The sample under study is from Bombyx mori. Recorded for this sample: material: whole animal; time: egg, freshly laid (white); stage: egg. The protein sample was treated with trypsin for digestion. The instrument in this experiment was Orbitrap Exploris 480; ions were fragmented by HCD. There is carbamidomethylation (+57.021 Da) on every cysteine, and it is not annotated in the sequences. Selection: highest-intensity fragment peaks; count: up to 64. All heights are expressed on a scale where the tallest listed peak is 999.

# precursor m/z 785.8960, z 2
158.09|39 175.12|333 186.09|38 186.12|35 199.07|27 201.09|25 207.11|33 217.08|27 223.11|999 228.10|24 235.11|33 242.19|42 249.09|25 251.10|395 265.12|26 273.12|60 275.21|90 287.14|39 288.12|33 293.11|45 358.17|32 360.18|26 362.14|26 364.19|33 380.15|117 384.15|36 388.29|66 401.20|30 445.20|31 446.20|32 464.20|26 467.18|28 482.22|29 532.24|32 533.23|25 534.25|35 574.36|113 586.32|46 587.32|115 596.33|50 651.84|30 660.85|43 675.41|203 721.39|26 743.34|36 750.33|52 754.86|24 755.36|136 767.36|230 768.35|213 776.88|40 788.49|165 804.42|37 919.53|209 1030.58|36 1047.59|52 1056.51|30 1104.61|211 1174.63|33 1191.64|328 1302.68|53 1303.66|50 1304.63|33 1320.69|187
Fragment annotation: {"223.11": "a2", "251.10": "b2", "1191.64": "y11", "1104.61": "y10", "919.53": "y8", "675.41": "y6", "1320.69": "y12", "788.49": "y7", "380.15": "b3", "587.32": "y11-18^2", "574.36": "y5", "275.21": "y2", "388.29": "y3", "273.12": "internal-SGQ", "1302.68": "y12-18", "1047.59": "y9", "1303.66": "y12-17", "596.33": "y11^2", "293.11": "internal-YE", "660.85": "y12^2", "242.19": "internal-LK", "158.09": "internal-GQ-28", "186.09": "internal-GQ", "288.12": "internal-TGE", "651.84": "y12-18^2", "401.20": "internal-LTGE", "467.18": "b4", "217.08": "internal-ES", "199.07": "internal-ES-18", "265.12": "internal-YE-28", "362.14": "b3-18"}
Potential peptides:
1. SYESGQMLTGELKK 99%
Modified residues: none
Precursor mass error: +4.2 ppm
Bonds covered: 10 of 13
From protein: Tryptophan--tRNA ligase, cytoplasmic (A0A8R1WEP8)
Location: 351-364
Species: Bombyx mori
Neutral mass: 1569.777 Da
Residues the ladder does not order: S1-Y2, G10-E11